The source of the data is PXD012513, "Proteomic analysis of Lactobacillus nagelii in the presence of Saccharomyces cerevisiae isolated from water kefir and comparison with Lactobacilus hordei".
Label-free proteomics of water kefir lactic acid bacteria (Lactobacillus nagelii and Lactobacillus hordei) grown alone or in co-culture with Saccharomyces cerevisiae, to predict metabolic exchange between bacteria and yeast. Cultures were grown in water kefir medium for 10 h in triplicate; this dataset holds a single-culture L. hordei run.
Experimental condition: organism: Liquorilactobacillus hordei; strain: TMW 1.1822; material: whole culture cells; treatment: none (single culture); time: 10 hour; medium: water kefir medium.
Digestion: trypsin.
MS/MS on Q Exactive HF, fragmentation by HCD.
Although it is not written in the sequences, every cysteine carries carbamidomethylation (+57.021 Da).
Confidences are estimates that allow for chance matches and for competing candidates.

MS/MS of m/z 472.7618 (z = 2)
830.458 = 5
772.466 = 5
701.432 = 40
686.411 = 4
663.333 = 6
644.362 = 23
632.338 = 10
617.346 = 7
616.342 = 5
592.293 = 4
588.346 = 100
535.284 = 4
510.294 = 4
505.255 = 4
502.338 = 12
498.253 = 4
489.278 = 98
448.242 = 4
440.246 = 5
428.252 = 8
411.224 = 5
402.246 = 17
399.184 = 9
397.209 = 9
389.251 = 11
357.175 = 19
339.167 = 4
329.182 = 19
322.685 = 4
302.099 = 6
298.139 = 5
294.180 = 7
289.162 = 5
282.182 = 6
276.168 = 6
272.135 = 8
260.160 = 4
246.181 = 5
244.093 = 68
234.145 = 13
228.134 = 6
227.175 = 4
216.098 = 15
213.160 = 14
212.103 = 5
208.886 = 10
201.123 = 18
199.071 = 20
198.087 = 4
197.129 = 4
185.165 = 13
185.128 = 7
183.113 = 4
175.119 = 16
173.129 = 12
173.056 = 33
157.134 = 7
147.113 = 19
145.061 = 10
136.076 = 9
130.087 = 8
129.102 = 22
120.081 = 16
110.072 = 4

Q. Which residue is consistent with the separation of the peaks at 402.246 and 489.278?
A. Observed 87.032, residue mass 87.032, matched to serine (S).

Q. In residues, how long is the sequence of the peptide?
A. The peptide is 9 residues long.

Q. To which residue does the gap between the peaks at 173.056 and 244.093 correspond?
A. A gap of 71.037 fits alanine (A), residue mass 71.037.

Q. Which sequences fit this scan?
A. N[Deamidated]GALVSINR
Match probability: 0.98

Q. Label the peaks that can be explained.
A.
145.061	a2
157.134	AL-CO internal
173.056	b2
173.129	SI-CO internal
175.119	y1
183.113	SI-H2O internal
185.128	AL internal
185.165	LV-CO internal
201.123	SI internal
213.160	LV internal
216.098	a3
228.134	IN internal
244.093	b3
272.135	y2-NH3
289.162	y2
329.182	a4
339.167	b4-H2O
357.175	b4
402.246	y3
489.278	y4
588.346	y5
701.432	y6
772.466	y7

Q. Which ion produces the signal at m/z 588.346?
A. What appears at m/z 588.346 is y5, namely the last 5 residues (VSINR), charge 1+.

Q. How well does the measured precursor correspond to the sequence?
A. Using the theoretical m/z of 472.7616, one obtains an error of +0.4 ppm.

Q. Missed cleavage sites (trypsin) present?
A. Missed cleavages: none.

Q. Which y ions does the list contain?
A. y1, y2, y3, y4, y5, y6 and y7.